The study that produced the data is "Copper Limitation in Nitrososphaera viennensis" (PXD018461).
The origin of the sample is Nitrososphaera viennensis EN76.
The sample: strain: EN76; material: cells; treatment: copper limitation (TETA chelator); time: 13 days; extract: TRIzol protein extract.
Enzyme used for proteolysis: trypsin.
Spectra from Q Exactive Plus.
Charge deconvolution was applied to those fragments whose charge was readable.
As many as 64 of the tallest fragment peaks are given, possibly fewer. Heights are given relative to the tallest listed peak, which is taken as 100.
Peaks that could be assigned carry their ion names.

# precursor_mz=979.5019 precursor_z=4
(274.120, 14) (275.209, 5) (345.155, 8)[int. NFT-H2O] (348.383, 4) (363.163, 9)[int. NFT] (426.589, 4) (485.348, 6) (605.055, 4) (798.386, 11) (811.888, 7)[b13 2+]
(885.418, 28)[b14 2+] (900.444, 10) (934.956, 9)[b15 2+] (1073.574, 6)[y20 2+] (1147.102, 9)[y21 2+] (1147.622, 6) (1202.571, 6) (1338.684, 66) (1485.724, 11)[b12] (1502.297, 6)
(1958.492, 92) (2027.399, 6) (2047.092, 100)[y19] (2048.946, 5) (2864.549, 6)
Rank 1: IWNADRVWVTEDHFVPAADRVSAENIITLSNFTK - 0.60
Measured neutral mass: 3913.978 Da